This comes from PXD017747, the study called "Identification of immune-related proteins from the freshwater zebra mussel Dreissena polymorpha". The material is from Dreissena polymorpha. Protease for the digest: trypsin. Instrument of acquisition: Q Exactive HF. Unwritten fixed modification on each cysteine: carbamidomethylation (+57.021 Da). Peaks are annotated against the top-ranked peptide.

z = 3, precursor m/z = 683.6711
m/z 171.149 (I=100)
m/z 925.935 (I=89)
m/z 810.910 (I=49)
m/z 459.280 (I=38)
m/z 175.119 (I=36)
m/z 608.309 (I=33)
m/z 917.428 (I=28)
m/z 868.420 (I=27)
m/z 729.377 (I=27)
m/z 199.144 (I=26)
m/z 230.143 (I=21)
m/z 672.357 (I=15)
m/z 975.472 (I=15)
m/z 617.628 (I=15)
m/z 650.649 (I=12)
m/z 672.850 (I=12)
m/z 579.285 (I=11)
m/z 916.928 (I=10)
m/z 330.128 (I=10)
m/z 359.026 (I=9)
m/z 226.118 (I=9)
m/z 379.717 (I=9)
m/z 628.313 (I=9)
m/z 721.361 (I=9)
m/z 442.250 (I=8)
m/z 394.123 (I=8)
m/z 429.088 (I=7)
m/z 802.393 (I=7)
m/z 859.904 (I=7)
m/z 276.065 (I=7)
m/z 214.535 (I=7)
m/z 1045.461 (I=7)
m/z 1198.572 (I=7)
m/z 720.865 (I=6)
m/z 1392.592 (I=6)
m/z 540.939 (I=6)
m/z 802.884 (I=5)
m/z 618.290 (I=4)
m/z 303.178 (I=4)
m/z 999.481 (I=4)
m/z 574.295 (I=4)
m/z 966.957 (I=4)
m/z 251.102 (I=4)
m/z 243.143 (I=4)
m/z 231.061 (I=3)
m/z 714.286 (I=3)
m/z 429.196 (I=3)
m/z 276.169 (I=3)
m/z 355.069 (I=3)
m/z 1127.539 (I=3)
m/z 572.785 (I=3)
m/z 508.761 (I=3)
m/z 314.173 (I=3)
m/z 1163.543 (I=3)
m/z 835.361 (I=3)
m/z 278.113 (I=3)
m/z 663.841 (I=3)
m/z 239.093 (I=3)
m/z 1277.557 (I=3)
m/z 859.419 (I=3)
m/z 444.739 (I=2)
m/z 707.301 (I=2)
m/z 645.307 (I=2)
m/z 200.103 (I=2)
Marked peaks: a2 171.149; y1 175.119; b2 199.144; AQ internal 200.103; y3++ 230.143; DD internal 231.061; NK internal 243.143; YN internal 278.113; b3 314.173; VDD internal 330.128; y6++ 379.717; DDY internal 394.123; b4 429.196; y3-NH3 442.250; y3 459.280; y8++ 508.761; y9++ 572.785; y14+++ 579.285; y10++ 608.309; y15+++ 617.628; y5-NH3 628.313; y16+++ 650.649; y11-NH3++ 663.841; y11++ 672.357; y12-NH3++ 720.865; y12-NH3++ isotope 721.361; y12++ 729.377; y13-NH3++ 802.393; y13++ 810.910; y14-H2O++ 859.419; b15++ 859.904; y14++ 868.420; y15-H2O++ 916.928; y15-NH3++ 917.428; y15++ 925.935; y16-NH3++ 966.957; y16++ 975.472; y8-NH3 999.481; y9-NH3 1127.539; y10-NH3 1198.572
First choice: VVDDYNKAQEEIADQRR (near certain)
Elemental formula: C85H137N27O32 | Theoretical neutral mass: 2047.9923 Da | Intensity explained: 85% | Bonds covered: 13 of 16 | Protein: FERM domain-containing protein (DPMN_055454, A0A9D4CQT9) | Taxon: Dreissena polymorpha | Residues the ladder does not order: I12-D14